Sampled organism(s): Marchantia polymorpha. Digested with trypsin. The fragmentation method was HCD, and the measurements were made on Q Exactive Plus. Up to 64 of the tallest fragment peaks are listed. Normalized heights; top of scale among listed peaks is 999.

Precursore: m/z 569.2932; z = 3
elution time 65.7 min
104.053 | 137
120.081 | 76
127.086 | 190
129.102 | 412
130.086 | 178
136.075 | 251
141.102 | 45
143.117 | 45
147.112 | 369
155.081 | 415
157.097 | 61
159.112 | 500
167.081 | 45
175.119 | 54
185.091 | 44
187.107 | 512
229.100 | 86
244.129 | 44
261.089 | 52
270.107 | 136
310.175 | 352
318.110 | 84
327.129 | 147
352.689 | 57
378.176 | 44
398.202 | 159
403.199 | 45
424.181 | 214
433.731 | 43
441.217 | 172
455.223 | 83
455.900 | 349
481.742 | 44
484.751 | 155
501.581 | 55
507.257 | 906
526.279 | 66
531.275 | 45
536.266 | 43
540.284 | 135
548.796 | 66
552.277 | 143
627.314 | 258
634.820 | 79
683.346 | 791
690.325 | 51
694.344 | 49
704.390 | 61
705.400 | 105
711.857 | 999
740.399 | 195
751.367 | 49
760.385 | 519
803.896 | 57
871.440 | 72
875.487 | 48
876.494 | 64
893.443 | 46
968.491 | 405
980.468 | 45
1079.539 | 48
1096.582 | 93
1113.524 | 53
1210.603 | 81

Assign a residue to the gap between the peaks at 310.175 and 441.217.
Subtraction gives 131.042, which matches the residue mass of methionine (M) (131.040).

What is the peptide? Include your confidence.
VSPGPGDKPMISVMYK (99%)

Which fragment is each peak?
imm M at 104.053, int PG-CO at 127.086, y1-H2O at 129.102, y1-NH3 at 130.086, imm Y at 136.075, y1 at 147.112, int PG at 155.081, int SP-CO at 157.097, a2 at 159.112, int SP-H2O at 167.081, int SP at 185.091, b2 at 187.107, int PM at 229.100, int DK at 244.129, int PGD at 270.107, y2 at 310.175, int GPGD at 327.129, int PGDK at 398.202, int PGPGD at 424.181, y3 at 441.217, y8++ at 484.751, y14+++ at 507.257, b11-H2O++ at 531.275, y15+++ at 536.266, y4 at 540.284, y9++ at 548.796, int PGPGDK at 552.277, y5 at 627.314, y11++ at 634.820, y12++ at 683.346, y13++ at 711.857, y6 at 740.399, y14++ at 760.385, y15++ at 803.896, y7 at 871.440, y8 at 968.491, y9 at 1096.582